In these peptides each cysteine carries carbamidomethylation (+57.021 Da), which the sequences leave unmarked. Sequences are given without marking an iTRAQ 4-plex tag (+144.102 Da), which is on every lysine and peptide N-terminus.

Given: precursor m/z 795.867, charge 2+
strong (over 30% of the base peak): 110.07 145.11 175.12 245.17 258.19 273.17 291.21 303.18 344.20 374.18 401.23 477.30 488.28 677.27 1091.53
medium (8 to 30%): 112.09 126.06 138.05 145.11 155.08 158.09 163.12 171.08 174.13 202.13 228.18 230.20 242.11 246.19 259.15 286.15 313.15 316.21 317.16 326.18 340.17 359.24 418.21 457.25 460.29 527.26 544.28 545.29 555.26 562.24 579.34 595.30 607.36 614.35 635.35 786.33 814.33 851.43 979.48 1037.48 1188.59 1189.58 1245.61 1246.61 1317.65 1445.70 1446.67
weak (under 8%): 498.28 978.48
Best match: NDMGDHYHWK
Confidence: near certain, 99%
Runners-up: n/a
Molecular formula: C65[13C]6H99N19[15N]2O19S; Intensity explained: 31%; Cleavages seen: 8 of 9
Interpreted peaks:
mz,ion
291.21,y(1)
477.30,y(2)
614.35,y(3)
259.15,b(1)
374.18,b(2)
562.24,b(4)
677.27,b(5)
814.33,b(6)
786.33,a(6)
110.07,imm H
145.11,whole tag

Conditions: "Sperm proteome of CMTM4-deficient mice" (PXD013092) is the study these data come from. The sample analysed here came from Mus musculus. Conditions of this sample: material: sperm; itraq mix: Cmtm4 knockout and wild type. For digestion, trypsin was used. Recorded on Q Exactive.